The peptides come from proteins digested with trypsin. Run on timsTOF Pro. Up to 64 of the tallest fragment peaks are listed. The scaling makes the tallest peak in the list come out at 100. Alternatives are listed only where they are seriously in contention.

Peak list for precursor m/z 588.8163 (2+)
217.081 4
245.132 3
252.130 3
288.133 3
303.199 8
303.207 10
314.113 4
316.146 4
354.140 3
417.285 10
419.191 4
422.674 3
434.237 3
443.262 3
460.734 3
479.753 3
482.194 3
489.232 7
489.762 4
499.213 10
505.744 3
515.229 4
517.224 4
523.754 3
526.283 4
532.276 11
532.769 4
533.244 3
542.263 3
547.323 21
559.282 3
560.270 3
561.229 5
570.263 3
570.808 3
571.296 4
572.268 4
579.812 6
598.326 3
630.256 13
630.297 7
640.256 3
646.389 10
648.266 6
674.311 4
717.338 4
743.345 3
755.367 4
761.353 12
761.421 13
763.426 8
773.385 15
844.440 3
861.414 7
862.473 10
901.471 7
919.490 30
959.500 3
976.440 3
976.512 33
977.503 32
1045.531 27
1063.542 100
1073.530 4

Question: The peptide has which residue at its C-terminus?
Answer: K, that is, lysine.

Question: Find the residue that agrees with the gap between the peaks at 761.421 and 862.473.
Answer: The match is threonine (T): gap 101.052, residue mass 101.048.

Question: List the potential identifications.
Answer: ISGGTDVMIVGK (prob. 99%)

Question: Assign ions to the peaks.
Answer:
- 303.199: y(3) +VGK
- 547.323: y(5) +MI
- 646.389: y(6) +V
- 761.421: y(7) +D
- 862.473: y(8) +T
- 919.490: y(9) +G
- 976.512: y(10) +G
- 1063.542: y(11) +S
- 532.276: y(11)++
- 630.297: b(7)
- 761.353: b(8) +M
- 901.471: y(9)-H2O
- 959.500: y(10)-NH3
- 479.753: y(10)-H2O++
- 1045.531: y(11)-H2O
- 523.754: y(11)-NH3++
- 743.345: b(8)-H2O
- 579.812: p-H2O++
- 217.081: TD internal
- 245.132: MI internal

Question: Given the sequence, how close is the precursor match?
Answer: Calc. m/z 588.8183, error -3.4 ppm.

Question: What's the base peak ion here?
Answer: m/z 1063.542 is identified as y(11), representing the last 11 residues (SGGTDVMIVGK), charge 1+.

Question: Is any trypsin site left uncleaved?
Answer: No missed sites.